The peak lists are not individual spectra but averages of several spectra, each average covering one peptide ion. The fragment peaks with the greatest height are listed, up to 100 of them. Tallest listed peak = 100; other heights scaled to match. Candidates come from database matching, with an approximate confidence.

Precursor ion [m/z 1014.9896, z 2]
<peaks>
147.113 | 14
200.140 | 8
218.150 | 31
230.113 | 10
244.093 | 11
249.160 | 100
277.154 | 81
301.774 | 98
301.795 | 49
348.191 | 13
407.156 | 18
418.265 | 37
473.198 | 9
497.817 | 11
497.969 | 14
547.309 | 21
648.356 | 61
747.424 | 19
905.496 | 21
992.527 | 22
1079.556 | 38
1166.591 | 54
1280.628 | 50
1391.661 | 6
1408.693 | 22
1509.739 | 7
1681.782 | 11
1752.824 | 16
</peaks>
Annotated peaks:
mz,ion
147.113,y1
200.140,y2-H2O
218.150,y2
230.113,internal TQ
244.093,internal AGD
249.160,a2
277.154,b2
348.191,b3
407.156,internal YAGD
418.265,y4
547.309,y5
648.356,y6
747.424,y7
905.496,y9
992.527,y10
1079.556,y11
1166.591,y12
1280.628,y13
1391.661,y14-NH3
1408.693,y14
1509.739,y15
1681.782,y17
1752.824,y18
Best match: IYAGDTQNSSSSAVTESLAK
Confidence: near certain
Modifications: none
Cleavages seen: 15 of 19
Order not fixed by the main ion series: I1-Y2, G4-D5, S12-A13, S17-L18

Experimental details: The sample was sourced from Escherichia coli. Tandem mass spectra were obtained by HCD.